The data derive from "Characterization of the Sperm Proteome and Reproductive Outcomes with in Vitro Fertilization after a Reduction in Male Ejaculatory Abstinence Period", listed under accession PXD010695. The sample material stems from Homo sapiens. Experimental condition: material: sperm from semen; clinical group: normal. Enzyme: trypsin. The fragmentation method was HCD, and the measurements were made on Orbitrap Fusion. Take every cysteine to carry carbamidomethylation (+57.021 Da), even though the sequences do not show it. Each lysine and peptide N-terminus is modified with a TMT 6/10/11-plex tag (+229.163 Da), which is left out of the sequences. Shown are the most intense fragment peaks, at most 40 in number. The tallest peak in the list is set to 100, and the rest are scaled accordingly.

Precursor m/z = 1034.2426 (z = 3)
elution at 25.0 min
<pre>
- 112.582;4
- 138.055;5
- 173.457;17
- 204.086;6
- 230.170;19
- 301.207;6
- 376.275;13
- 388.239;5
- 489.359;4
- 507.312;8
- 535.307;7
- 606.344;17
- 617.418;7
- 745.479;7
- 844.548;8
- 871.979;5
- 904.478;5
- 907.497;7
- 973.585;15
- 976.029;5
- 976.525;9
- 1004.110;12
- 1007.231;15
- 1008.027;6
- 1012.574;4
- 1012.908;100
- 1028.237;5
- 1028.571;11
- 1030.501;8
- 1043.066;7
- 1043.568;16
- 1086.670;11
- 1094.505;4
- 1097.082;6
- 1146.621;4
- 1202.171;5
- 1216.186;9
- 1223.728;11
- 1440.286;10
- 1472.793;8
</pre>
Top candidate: ASFAPM[Oxidation]EDKLNQAHLEVQQLK, high
Error: +2.1 ppm; Matched intensity: 66%; Cleavages seen: 13 of 20; Taxon: Homo sapiens; Measured neutral mass: 3099.706 Da
Assigned peaks: 376.275 is y1+, 489.359 is y2+, 617.418 is y3+, 745.479 is y4+, 844.548 is y5+, 973.585 is y6+, 1086.670 is y7+, 1223.728 is y8+, 1004.110 is y13++, 301.207 is b1+, 388.239 is b2+, 535.307 is b3+, 606.344 is b4+, 1094.505 is b8+, 1008.027 is b14++, 1030.501 is b8-CH4SO+, 507.312 is a3+, 1012.908 is parent-CH4SO+++, 1028.237 is parent-H2O+++, 1028.571 is parent-NH3+++, 230.170 is tag ion